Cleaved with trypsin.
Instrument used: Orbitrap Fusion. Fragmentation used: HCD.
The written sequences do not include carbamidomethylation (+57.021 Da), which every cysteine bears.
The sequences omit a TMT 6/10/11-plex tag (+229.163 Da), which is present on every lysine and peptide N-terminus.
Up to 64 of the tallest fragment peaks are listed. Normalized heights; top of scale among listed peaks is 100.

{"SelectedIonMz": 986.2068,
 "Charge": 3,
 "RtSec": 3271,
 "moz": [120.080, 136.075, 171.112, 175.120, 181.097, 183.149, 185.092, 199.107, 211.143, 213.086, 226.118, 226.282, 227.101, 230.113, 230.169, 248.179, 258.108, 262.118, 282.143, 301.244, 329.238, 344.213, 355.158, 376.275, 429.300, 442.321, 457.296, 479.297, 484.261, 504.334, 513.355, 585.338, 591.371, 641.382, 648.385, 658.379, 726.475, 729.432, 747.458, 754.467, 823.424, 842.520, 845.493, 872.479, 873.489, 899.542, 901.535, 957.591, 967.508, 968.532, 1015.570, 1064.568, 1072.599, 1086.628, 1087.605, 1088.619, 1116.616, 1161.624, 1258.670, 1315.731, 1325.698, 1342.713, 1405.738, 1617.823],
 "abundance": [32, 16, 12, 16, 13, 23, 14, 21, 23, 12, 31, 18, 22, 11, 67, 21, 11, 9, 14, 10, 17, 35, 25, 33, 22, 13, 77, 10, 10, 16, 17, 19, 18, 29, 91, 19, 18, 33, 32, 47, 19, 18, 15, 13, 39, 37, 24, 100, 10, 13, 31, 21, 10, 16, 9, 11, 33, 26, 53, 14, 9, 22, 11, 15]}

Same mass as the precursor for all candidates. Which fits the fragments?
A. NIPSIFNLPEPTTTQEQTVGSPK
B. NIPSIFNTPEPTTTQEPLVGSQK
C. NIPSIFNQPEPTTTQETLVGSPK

The answer is B, NIPSIFNTPEPTTTQEPLVGSQK. Matched b and y fragment ions: 7 for A, 19 for B and 7 for C.

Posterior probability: 0.99
Assigned peaks:
imm(F): 120.080
TP-CO internal: 171.112
TP-H2O internal: 181.097
IP-CO internal: 183.149
PS internal: 185.092
TP internal: 199.107
IP internal: 211.143
PE internal: 227.101
TQ internal: 230.113
whole tag: 230.169
QE internal: 258.108
FN internal: 262.118
b1: 344.213
QEP internal: 355.158
y1: 376.275
a2: 429.300
b2: 457.296
y7++: 479.297
y2: 504.334
y3: 591.371
b4: 641.382
y4: 648.385
y10++: 658.379
y5-H2O: 729.432
y5: 747.458
b5: 754.467
y6-H2O: 842.520
y14++: 872.479
b6: 901.535
y7: 957.591
b7: 1015.570
y8: 1086.628
b8: 1116.616
y10: 1315.731
b10-NH3: 1325.698
b10: 1342.713